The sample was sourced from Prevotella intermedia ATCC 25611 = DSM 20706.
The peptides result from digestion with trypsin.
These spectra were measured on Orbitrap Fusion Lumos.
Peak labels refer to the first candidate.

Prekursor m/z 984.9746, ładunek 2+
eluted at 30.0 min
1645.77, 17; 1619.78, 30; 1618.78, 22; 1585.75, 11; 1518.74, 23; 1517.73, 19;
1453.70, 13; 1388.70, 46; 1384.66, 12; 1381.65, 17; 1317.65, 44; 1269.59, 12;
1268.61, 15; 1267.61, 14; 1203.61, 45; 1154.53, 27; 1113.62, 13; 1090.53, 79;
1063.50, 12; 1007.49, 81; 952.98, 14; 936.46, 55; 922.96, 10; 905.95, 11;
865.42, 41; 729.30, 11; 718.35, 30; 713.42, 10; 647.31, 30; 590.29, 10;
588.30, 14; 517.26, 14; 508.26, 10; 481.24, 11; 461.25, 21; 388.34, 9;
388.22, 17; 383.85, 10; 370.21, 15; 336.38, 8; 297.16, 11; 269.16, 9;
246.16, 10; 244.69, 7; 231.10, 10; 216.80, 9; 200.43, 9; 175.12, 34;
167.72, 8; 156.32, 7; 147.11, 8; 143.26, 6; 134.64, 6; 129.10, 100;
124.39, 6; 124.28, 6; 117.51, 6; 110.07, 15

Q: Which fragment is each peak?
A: 175.12 y1 | 246.16 y2 | 269.16 b3-H2O | 370.21 b4-H2O | 388.22 b4 | 461.25 y4 | 517.26 b5 | 588.30 b6 | 590.29 y5 | 647.31 y6 | 718.35 y7 | 865.42 y8 | 905.95 y17++ | 936.46 y9 | 952.98 parent-CH4SO++ | 1007.49 y10 | 1090.53 y11-CH4SO | 1154.53 y11 | 1203.61 y12-CH4SO | 1267.61 y12 | 1268.61 y12 isotope | 1317.65 y13-CH4SO | 1381.65 y13 | 1388.70 y14-CH4SO | 1517.73 y15-CH4SO | 1518.74 y15-CH4SO isotope | 1618.78 y16-CH4SO | 1619.78 y16-CH4SO isotope

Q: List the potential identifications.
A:
1. GTKTEANLM[Oxidation]AAFAGESQAR (prob. 99%)

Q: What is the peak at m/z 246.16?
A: The peak at m/z 246.16 comes from y2, that is, the last 2 residues (AR), charge 1+.

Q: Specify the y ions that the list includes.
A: y1, y2, y4, y5, y6, y7, y8, y9, y10, y11, y12, y13 and y17.

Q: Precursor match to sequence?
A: The mass error is -1.2 ppm, as the calculated m/z is 984.9758.

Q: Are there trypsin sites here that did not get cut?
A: 1 left uncut: after K3.